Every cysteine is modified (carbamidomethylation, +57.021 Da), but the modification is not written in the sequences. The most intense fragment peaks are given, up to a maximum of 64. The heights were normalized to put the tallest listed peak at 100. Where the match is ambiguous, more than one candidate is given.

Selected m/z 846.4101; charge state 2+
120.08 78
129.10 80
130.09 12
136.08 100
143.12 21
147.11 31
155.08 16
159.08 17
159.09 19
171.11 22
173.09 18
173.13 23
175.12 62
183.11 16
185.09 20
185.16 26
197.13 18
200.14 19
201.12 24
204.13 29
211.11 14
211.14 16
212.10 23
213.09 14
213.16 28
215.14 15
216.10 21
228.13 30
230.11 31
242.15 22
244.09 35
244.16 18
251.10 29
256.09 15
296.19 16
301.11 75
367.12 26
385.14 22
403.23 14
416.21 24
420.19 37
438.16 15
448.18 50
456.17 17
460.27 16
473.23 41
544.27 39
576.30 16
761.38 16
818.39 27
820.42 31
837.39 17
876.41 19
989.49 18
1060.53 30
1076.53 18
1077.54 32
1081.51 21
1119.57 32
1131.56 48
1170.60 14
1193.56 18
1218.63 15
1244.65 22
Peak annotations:
y1 +K	147.11
y2 +G	204.13
y4 +PN[+0.9840]	416.21
y5 +G	473.23
y6 +A	544.27
y8 +YI	820.42
y11 +DAI	1119.57
y12 +V	1218.63
y1-H2O	129.10
y1-NH3	130.09
b4-H2O	385.14
b5-H2O	456.17
GTA-H2O internal	212.10
GTA internal	230.11
IAG internal	242.15
Y immonium	136.08
Hits: {"EDGTAVDAIYIAGPN[+0.9840]GK": "95%"}
Mods: deamidation on N15; Chemical formula: C73H114N18O28; Mass error: +0.4 ppm; Explained intensity: 31%; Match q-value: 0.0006; Protein: Cell surface protein (PTTT1_LOCUS20250, A0A8J9T4P2); Neutral mass: 1690.806 Da

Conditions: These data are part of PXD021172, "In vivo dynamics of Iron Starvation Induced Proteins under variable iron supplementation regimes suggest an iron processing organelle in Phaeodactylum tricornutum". Source species: Phaeodactylum tricornutum. The sample: material: cells. Protease: trypsin. Mass spectrometer used: Q Exactive Plus.